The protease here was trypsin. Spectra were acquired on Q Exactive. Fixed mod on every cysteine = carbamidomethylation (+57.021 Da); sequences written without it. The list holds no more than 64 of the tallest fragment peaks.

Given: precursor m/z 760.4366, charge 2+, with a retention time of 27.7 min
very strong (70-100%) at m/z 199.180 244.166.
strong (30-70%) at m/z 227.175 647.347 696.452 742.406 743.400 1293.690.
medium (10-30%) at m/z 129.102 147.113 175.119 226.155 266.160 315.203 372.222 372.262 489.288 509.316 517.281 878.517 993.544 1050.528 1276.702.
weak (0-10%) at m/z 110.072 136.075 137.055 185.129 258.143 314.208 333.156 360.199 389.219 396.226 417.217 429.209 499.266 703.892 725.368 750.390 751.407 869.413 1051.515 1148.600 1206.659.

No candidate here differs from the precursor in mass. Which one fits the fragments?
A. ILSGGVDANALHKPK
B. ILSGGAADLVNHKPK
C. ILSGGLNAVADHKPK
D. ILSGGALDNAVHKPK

A, ILSGGVDANALHKPK.

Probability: 99%
Annotation:
mz,ion
110.072,imm H
129.102,y1-H2O
147.113,y1
185.129,int AL
199.180,a2
226.155,y2-H2O
227.175,b2
244.166,y2
258.143,int LSG
266.160,int HK
314.208,b3
372.262,y3
509.316,y4
647.347,y13^2+
703.892,y14^2+
878.517,y8
993.544,y9
1148.600,b12
1206.659,y12
1276.702,b13
1293.690,y13